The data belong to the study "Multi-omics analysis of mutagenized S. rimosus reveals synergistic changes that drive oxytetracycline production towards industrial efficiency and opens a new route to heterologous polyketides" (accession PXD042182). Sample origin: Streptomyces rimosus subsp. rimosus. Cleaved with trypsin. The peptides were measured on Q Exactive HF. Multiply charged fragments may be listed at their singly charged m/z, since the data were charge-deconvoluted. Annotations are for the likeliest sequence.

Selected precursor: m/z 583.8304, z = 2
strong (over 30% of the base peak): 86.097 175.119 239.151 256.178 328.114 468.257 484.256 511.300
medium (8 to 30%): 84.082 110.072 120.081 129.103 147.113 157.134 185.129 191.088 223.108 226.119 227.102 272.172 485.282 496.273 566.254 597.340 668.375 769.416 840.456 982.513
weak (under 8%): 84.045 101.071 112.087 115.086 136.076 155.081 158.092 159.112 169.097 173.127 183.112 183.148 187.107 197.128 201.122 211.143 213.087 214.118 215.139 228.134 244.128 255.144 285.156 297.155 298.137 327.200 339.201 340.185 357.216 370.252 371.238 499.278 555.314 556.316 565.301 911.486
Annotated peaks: 175.119 is y1 +R; 484.256 is y4 +PPD; 597.340 is y5 +L; 668.375 is y6 +A; 769.416 is y7 +T; 840.456 is y8 +A; 911.486 is y9 +A; 982.513 is y10 +A; 185.129 is b2 +LA; 327.200 is b4 +AA; 499.278 is b6 +AT; 158.092 is y1-NH3; 157.134 is a2; 214.118 is int(AAA); 226.119 is int(AAT-H2O); 244.128 is int(AAT); 285.156 is int(AAAA); 86.097 is Imm-L/I; 112.087 is Imm-R-NH3
First choice: LAAAATALPPDR (99%)
Calculated monoisotopic mass: 1165.6455 Da
Mass error: +0.6 ppm
Bonds covered: 8 of 11
Organism: Streptomyces rimosus
Observed mass: 1165.646 Da
Residues the ladder does not order: L1-A2, P9-D11